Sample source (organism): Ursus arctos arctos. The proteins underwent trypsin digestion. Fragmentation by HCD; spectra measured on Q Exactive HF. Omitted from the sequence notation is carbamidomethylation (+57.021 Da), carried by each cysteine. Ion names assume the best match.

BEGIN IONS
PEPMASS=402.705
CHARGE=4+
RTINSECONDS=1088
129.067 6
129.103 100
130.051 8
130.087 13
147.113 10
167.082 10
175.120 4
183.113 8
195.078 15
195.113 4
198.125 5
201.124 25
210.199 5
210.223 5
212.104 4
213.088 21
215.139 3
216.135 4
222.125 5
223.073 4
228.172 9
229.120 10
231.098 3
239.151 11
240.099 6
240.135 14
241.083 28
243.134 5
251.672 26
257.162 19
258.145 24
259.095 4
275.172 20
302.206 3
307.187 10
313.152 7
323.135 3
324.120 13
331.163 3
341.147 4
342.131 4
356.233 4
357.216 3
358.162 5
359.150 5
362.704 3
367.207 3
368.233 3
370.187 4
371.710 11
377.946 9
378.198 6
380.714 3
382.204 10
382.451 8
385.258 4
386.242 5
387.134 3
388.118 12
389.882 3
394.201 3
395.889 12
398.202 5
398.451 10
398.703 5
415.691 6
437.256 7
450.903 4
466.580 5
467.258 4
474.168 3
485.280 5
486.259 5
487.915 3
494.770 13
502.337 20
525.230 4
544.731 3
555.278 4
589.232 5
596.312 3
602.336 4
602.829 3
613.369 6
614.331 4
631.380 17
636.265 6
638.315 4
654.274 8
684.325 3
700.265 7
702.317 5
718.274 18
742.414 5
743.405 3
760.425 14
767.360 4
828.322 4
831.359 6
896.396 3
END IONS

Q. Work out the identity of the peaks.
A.
| m/z | ion |
|---|---|
| 147.113 | y1 +K |
| 275.172 | y2 +Q |
| 502.337 | y4 +VK |
| 251.672 | y4²⁺ |
| 631.380 | y5 +E |
| 760.425 | y6 +E |
| 380.714 | y6²⁺ |
| 437.256 | y7²⁺ +L |
| 494.770 | y8²⁺ +D |
| 602.336 | y10²⁺ +SK |
| 450.903 | y11³⁺ +M[Oxidation] |
| 129.103 | y1-H2O |
| 130.087 | y1-NH3 |
| 257.162 | y2-H2O |
| 258.145 | y2-NH3 |
| 385.258 | y3-H2O |
| 386.242 | y3-NH3 |
| 613.369 | y5-H2O |
| 307.187 | y5-H2O²⁺ |
| 742.414 | y6-H2O |
| 371.710 | y6-H2O²⁺ |
| 486.259 | y8-NH3²⁺ |
| 240.099 | b2-H2O |
| 241.083 | b2-NH3 |
| 341.147 | b3-CH4SO |
| 387.134 | b3-H2O |
| 388.118 | b3-NH3 |
| 474.168 | b4-H2O |
| 718.274 | b6-NH3 |
| 359.150 | b6-H2O²⁺ |
| 831.359 | b7-NH3 |
| 415.691 | b7-H2O²⁺ |
| 544.731 | b9-H2O²⁺ |
| 398.202 | precursor-H2O⁴⁺ |
| 398.451 | precursor-NH3⁴⁺ |
| 313.152 | int SKD-H2O |
| 331.163 | int SKD |
| 356.233 | int VKQ |
| 357.216 | int KDL |
| 358.162 | int DLE |
| 398.703 | precursor-NH3⁴⁺ 13C |

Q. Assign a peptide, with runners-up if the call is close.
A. QEM[Oxidation]SKDLEEVKQK
Certainty: high

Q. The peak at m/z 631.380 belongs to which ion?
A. m/z 631.380 is assigned as y5, that is, the last 5 residues (EVKQK), charge 1+.

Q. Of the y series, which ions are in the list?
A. y1, y2, y4, y5, y6, y7, y8, y10 and y11.

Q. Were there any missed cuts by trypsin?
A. 2 left uncut: after K5 and K11.

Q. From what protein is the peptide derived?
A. Apolipoprotein A-I (APOA1, A0A452S0P0, Ursus americanus), residues 107 to 119; number of other genes with the same peptide: 1.